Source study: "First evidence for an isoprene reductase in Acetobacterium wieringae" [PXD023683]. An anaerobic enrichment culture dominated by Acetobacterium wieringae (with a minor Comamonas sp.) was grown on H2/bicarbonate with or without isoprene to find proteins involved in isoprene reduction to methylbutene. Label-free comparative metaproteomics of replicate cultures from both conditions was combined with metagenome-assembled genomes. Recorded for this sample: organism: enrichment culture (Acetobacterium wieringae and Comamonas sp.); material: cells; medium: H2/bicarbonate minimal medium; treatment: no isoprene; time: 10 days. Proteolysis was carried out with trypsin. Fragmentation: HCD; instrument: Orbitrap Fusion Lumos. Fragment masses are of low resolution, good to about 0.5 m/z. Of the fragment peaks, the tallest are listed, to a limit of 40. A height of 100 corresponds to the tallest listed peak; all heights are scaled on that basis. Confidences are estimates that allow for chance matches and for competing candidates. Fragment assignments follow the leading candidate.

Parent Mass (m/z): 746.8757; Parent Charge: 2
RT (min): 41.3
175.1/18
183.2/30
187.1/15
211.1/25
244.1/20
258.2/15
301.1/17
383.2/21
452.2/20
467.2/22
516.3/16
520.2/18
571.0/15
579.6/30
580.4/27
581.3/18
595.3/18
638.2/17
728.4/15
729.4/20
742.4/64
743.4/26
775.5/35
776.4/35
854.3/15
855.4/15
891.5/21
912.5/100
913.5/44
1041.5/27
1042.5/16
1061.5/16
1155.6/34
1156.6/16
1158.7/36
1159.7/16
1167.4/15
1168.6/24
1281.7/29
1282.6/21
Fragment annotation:
ion	m/z
y1	175.1
b4	452.2
y3	467.2
b5	581.3
y4	595.3
b6	638.2
y5	742.4
y5 M+1	743.4
y6	855.4
y7	912.5
y7 M+1	913.5
y8	1041.5
y8 M+1	1042.5
y9	1155.6
y9 M+1	1156.6
Sequence: (-17.03)-QLINEGLFQYER
Confidence in the match: secure
Competing matches: -
Formula: C68H101N17O21 | Mass error: +0.7 ppm | Share of listed intensity explained: 46% | Cleavages seen: 8 of 11 | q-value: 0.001 | Order taken from the database: Q1-I3, Y10-E11